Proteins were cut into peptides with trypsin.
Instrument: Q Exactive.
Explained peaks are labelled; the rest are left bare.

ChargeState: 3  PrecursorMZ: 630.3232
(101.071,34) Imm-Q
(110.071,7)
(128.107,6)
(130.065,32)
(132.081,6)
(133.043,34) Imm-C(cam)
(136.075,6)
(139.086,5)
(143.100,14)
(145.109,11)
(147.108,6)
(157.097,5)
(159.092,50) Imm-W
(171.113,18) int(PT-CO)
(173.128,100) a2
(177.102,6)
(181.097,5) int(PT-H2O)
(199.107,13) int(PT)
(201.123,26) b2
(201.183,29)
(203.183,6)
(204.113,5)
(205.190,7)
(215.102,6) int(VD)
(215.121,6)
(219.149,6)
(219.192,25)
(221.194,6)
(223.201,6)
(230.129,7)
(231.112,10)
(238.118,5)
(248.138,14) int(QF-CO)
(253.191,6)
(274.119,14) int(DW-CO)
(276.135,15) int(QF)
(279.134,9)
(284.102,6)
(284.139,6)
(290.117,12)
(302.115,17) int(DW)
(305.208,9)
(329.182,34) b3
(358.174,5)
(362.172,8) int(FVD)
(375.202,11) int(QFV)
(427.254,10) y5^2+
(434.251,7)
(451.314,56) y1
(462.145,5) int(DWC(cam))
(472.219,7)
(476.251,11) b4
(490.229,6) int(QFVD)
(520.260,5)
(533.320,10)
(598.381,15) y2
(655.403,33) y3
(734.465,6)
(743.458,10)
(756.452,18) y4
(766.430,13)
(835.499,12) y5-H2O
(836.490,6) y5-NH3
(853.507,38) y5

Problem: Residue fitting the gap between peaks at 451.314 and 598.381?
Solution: Between the peaks lies a gap of 147.067, matching phenylalanine (F), for which the residue mass is 147.068.

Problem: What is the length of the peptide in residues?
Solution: The peptide is 13 residues long.

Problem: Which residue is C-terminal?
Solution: Lysine, written K.

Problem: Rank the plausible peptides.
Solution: SIQFVDWC(cam)PTGFK(itraq8)
Match probability: 0.99

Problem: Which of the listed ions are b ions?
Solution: b2, b3 and b4.

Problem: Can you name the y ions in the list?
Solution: y1, y2, y3, y4 and y5.

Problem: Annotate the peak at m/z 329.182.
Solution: m/z 329.182 = b3; the first 3 residues (SIQ), charge 1+.